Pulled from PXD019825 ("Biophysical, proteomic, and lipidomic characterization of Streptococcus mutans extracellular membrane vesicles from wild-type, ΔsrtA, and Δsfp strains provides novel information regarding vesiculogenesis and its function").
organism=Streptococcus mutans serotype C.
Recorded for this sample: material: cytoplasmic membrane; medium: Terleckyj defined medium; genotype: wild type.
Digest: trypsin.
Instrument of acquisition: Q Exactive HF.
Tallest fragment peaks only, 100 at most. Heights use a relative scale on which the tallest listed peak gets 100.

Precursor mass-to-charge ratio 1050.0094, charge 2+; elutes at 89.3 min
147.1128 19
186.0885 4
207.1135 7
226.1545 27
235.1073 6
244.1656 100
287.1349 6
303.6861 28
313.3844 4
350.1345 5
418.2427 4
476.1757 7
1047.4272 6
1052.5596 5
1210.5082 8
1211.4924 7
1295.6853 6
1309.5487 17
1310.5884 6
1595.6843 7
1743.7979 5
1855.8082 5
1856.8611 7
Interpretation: YADGSYFDKYVTGQFIPK
ID confidence: near certain, 99%
Other contenders: nothing close
Modifications: none | Molecular formula: C100H139N21O29 | Theoretical neutral mass: 2098.0048 Da | Error: -0.2 ppm | Intensity explained: 78% | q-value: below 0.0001 | Residues the ladder does not order: Y1-A2, G4-F7, D8-K9, T12-Q14, F15-I16
Interpreted peaks: y1 147.1128, y2 244.1656, y9 1052.5596, y11 1295.6853, b2 235.1073, b3 350.1345, b9 1047.4272, b10 1210.5082, b11 1309.5487, b14 1595.6843, b16 1855.8082, y2-H2O 226.1545, b5-H2O 476.1757, a2 207.1135, internal TGQ 287.1349